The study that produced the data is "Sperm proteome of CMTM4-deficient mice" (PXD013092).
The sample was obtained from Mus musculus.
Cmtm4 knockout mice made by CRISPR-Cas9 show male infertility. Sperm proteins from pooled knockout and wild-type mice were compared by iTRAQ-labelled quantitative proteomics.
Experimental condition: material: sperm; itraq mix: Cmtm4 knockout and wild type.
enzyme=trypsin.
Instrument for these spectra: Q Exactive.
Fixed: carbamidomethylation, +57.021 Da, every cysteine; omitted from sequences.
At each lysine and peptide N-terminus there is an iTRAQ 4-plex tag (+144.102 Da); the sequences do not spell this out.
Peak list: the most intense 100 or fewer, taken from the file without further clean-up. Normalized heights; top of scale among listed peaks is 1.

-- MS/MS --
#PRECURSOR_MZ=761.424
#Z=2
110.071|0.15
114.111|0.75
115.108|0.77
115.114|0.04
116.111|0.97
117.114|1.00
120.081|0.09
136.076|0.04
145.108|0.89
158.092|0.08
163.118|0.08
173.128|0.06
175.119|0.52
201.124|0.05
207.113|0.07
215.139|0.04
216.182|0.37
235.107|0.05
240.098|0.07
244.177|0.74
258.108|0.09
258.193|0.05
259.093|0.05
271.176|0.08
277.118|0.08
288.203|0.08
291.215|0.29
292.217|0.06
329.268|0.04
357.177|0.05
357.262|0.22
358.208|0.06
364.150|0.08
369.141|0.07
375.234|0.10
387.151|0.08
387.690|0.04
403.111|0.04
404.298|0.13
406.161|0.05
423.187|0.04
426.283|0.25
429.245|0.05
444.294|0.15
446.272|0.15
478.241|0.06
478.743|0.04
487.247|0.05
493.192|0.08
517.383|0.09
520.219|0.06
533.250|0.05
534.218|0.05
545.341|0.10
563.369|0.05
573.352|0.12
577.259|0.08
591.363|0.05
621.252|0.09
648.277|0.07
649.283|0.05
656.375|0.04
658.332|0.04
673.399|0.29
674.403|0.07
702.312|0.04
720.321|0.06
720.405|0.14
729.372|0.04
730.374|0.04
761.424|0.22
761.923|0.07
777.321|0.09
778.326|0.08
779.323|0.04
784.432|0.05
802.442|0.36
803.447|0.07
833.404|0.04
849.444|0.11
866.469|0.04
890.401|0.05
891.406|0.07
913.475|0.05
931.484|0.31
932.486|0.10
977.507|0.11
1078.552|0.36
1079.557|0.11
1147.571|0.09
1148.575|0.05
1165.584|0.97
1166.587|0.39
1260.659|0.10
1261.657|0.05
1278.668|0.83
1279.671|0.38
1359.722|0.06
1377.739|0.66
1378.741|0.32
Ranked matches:
  VISFEEQVASIR (confidence 99%)
Formula: C65[13C]3H112N17[15N]O21; Share of listed intensity explained: 81%; Cleavages seen: 11 of 11; Protein match: COP9 signalosome complex subunit 4 (Cops4, O88544); Residues: 96-107; Organism: Mus musculus
Peak identities: tag reporter at 114.111, tag reporter at 115.108, tag reporter at 115.114, tag reporter at 116.111, tag reporter at 117.114, imm. F at 120.081, intact tag at 145.108, y1-NH3 at 158.092, internal IS-CO at 173.128, y1 at 175.119, internal IS at 201.124, internal SF-CO at 207.113, a1 at 216.182, internal SF at 235.107, internal EQ-H2O at 240.098, b1 at 244.177, internal EQ at 258.108, internal EE at 259.093, y2-NH3 at 271.176, internal FE at 277.118, y2 at 288.203, a2 at 329.268, internal EQV at 357.177, b2 at 357.262, y3-NH3 at 358.208, internal SFE at 364.150, internal EEQ-H2O at 369.141, y3 at 375.234, internal EEQ at 387.151, internal FEE at 406.161, b3-H2O at 426.283, y4-NH3 at 429.245, b3 at 444.294, y4 at 446.272, internal SFEE at 493.192, internal FEEQ at 534.218, y5 at 545.341, a4 at 563.369, b4-H2O at 573.352, b4 at 591.363, y6-NH3 at 656.375, y6 at 673.399, y6 13C at 674.403, b5 at 720.405, precursor^2+ at 761.424, precursor^2+ 13C at 761.923, y7-H2O at 784.432, y7 at 802.442, y7 13C at 803.447, b6 at 849.444, y8-H2O at 913.475, y8 at 931.484, y8 13C at 932.486, b7 at 977.507, y9 at 1078.552, y9 13C at 1079.557, y10-H2O at 1147.571, y10-H2O 13C at 1148.575, y10 at 1165.584, y10 13C at 1166.587, y11-H2O at 1260.659, y11-H2O 13C at 1261.657, y11 at 1278.668, y11 13C at 1279.671